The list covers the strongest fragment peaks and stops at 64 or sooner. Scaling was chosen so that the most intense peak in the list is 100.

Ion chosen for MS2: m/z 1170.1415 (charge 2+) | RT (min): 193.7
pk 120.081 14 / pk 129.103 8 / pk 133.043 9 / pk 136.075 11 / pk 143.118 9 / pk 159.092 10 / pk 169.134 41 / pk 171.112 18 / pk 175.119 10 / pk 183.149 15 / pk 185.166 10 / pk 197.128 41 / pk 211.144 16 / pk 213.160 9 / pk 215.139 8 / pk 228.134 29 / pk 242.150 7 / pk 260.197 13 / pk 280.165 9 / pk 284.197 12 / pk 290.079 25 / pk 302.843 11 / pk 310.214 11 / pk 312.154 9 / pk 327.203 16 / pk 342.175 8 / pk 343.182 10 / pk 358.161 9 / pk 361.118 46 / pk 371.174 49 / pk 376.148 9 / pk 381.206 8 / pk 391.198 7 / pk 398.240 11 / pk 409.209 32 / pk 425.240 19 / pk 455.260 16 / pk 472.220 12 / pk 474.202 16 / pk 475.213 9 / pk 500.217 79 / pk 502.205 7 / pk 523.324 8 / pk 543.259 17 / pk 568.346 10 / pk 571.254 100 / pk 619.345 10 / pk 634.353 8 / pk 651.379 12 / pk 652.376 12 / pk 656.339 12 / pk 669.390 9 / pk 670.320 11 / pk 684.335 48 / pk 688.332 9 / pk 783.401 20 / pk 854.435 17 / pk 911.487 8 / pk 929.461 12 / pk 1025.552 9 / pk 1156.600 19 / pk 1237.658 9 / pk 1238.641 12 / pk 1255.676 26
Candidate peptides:
1. INVAGLTLENMVPLC[Carbamidomethyl]EAIVAVL, 0.90
Modifications: carbamidomethylation on C15
Molecular formula: C104H179N25O31S2
Error: +1.9 ppm
Share of listed intensity explained: 20%
Bond coverage: 9 of 21
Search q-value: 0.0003
Stretches of unproven order: I1-N2, L8-N10, P13-L22
Peaks accounted for: {"133.043": "immonium C(cam)", "213.160": "y2-18", "228.134": "b2", "284.197": "y3-18", "327.203": "b3", "381.206": "b4-17", "398.240": "b4", "455.260": "b5", "568.346": "b6", "651.379": "b7-18", "652.376": "b7-17", "669.390": "b7", "1025.552": "b10", "1156.600": "b11", "1237.658": "b12-18", "1238.641": "b12-17", "1255.676": "b12"}

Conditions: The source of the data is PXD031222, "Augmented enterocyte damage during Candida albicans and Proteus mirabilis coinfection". Organisms in this study: Candida albicans and Proteus mirabilis HI4320. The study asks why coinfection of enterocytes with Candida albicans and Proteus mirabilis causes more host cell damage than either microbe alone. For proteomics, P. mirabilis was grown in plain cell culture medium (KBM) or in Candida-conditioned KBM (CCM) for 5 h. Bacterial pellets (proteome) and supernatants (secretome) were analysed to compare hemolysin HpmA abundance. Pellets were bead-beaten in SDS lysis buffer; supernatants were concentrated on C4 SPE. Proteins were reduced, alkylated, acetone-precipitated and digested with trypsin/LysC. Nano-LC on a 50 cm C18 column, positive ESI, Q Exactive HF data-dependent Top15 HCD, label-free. Experimental condition: strain: HI4320; medium: KBM cell culture medium; treatment: none (unconditioned medium); time: 5 h. Digest: trypsin. The measurements were made on Q Exactive HF.